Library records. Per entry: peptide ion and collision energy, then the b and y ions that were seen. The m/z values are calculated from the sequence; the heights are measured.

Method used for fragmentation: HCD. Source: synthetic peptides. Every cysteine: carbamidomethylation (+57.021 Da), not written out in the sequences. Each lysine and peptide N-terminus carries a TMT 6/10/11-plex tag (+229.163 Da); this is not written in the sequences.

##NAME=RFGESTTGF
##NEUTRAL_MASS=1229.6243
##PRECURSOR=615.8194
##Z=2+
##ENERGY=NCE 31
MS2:
166.0863 749 [y1]
223.1077 749 [y2]
324.1554 260 [y3]
360.2055 500 [b4²⁺]
386.2713 190 [b1]
403.7216 190 [b5²⁺]
425.2031 30 [y4]
454.2454 440 [b6²⁺]
504.7692 909 [b7²⁺]
533.2800 999 [b8²⁺]
590.3612 30 [b3]
719.4038 220 [b4]
806.4358 140 [b5]
907.4835 300 [b6]
1008.5312 200 [b7]
1065.5526 300 [b8]
//

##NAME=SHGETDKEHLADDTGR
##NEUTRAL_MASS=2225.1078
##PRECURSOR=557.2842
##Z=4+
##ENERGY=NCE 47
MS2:
175.1190 350 [y1]
227.6342 440 [b2²⁺]
232.1404 90 [y2]
256.1450 260 [b3²⁺]
317.2022 280 [b1]
320.6662 230 [b4²⁺]
333.1881 999 [y3]
371.1901 50 [b5²⁺]
405.2241 120 [b7³⁺]
428.7036 170 [b6²⁺]
448.2150 420 [y4]
454.2611 220 [b2]
493.9246 30 [b9³⁺]
511.2826 160 [b3]
563.2420 190 [y5]
607.3325 240 [b7²⁺]
634.2791 579 [y6]
640.3252 150 [b4]
671.8538 490 [b8²⁺]
741.3729 40 [b5]
747.3632 250 [y7]
856.3998 250 [b6]
884.4221 60 [y8]
//

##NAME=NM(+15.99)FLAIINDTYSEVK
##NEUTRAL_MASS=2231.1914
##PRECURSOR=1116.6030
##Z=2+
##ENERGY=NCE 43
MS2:
344.2131 739 [b1]
376.2757 999 [y1]
475.3441 450 [y2]
491.2485 200 [b2]
604.3867 180 [y3]
638.3170 200 [b3]
691.4188 260 [y4]
741.4061 50 [y11²⁺]
751.4010 170 [b4]
822.4381 210 [b5]
854.4821 170 [y5]
935.5222 70 [b6]
955.5298 160 [y6]
1070.5568 20 [y7]
1184.5996 80 [y8]
1297.6837 60 [y9]
//

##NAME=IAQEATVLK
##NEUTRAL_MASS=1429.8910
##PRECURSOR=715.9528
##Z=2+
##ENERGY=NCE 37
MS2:
343.2543 999 [b1]
376.2757 979 [y1]
414.2914 599 [b2]
489.3598 709 [y2]
542.3500 420 [b3]
588.4282 310 [y3]
671.3926 589 [b4]
689.4759 360 [y4]
742.4297 390 [b5]
760.5130 480 [y5]
843.4774 599 [b6]
889.5556 270 [y6]
942.5458 380 [b7]
1017.6142 250 [y7]
1055.6299 290 [b8]
1088.6512 619 [y8]
//

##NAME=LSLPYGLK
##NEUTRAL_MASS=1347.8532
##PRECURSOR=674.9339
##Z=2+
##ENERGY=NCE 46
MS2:
343.2543 609 [b1]
376.2757 400 [y1]
430.2863 999 [b2]
489.3598 100 [y2]
543.3704 220 [b3]
546.3813 270 [y3]
640.4232 20 [b4]
709.4446 120 [y4]
803.4865 30 [b5]
806.4974 270 [y5]
860.5079 30 [b6]
919.5814 20 [y6]
1006.6135 10 [y7]
//

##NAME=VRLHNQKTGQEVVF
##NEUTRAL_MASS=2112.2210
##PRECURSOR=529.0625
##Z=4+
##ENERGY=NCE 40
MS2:
166.0863 280 [y1]
243.1735 10 [b2²⁺]
265.1547 70 [y2]
368.2450 20 [b4²⁺]
425.2664 20 [b5²⁺]
445.6189 50 [b7³⁺]
479.3015 40 [b8³⁺]
489.2957 20 [b6²⁺]
498.3086 120 [b9³⁺]
540.9948 340 [b10³⁺]
584.0090 999 [b11³⁺]
617.0318 130 [b12³⁺]
650.0546 10 [b13³⁺]
810.9885 20 [b10²⁺]
875.5098 60 [b11²⁺]
//